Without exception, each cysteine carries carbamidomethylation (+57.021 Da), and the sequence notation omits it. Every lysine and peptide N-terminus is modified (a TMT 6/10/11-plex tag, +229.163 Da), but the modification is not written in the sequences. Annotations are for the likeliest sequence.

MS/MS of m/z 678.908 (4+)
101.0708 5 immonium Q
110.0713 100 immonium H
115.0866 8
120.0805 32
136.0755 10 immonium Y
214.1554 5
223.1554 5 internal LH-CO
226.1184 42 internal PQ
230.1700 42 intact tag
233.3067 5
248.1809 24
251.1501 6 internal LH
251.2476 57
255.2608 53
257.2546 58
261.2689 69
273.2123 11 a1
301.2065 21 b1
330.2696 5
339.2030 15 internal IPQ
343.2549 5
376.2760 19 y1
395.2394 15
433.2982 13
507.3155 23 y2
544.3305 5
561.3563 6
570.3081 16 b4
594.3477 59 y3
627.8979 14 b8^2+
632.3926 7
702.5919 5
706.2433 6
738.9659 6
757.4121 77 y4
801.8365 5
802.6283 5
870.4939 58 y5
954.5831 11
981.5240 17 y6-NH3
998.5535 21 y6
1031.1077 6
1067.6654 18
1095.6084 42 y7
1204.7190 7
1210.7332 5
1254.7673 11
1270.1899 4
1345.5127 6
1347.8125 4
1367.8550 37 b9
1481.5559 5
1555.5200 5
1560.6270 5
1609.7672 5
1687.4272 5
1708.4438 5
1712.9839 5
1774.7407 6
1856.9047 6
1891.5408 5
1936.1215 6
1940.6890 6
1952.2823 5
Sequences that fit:
  APGDKLTLLHIPQLYSMK (prob. 99%)
Modified residues: only the fixed ones
Elemental formula: C117[13C]12H213N26[15N]3O31S
Calculated monoisotopic mass: 2711.6017 Da
Share of listed intensity explained: 55%
Bond coverage: 11 of 17
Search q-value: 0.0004
Protein match: UspA domain-containing protein (MGAL_10B076324, A0A8B6H6V5)
Taxon: Mytilus galloprovincialis
Measured neutral mass: 2711.603 Da
Order taken from the database: P2-D4, K5-L8, H10-I11

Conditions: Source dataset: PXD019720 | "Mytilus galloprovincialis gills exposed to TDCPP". The sample is from Mytilus galloprovincialis. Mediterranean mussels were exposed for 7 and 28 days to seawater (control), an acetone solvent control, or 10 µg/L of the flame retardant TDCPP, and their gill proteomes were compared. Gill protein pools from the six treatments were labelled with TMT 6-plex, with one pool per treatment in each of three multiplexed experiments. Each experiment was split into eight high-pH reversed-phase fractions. Experimental condition: run type: fraction series; material: gills; mixed conditions: control, solvent control (acetone) and TDCPP 10 µg/L at 7 and 28 days; extract: high pH reversed-phase peptide fraction; fraction: fraction 8. Proteins were proteolysed with trypsin. Instrument = LTQ Orbitrap Elite.